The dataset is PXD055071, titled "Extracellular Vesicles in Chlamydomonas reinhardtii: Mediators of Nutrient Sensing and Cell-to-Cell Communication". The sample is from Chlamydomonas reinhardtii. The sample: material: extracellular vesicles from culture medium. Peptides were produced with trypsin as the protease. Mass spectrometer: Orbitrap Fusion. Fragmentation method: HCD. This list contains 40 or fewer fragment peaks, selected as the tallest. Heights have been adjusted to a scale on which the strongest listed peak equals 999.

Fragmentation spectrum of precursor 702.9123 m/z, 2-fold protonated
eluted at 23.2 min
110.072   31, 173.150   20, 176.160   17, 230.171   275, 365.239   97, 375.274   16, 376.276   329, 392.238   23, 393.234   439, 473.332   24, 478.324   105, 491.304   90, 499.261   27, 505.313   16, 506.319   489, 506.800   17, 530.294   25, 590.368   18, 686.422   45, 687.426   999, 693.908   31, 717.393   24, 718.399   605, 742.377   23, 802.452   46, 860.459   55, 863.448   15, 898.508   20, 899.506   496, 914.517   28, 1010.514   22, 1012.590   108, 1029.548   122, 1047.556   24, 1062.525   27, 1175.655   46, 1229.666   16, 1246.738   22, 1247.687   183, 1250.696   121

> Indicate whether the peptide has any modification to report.
Yes. Modification(s): a TMT 6/10/11-plex tag on the N-terminus and a TMT 6/10/11-plex tag on K8.

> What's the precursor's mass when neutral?
1403.810 Da, i.e. (m/z − 1.00728) × 2.

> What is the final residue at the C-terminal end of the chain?
K, that is, lysine.

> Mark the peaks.
y1 +K(tmt) 376.276, y2 +D 491.304, y3 +V 590.368, y4 +P 687.426, y5 +D 802.452, y6 +P 899.506, y7 +L 1012.590, y7^2+ 506.800, b1 +(tmt)-Y 393.234, b2 +L 506.319, b4 +PD 718.399, b6 +PV 914.517, b7 +D 1029.548, a1 365.239, a2 478.324, precursor-H2O^2+ 693.908, whole tag 230.171

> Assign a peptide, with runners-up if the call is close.
(tmt)-YLPDPVDK(tmt), probability 0.99

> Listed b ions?
b1, b2, b4, b6 and b7.

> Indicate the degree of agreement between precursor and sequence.
We calculate m/z 702.9106, so the error is +2.4 ppm.

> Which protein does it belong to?
4-hydroxy-4-methyl-2-oxoglutarate aldolase (CHLRE_13g578150v5, A0A2K3D0A3), residues 23 to 30.

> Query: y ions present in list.
y1, y2, y3, y4, y5, y6 and y7.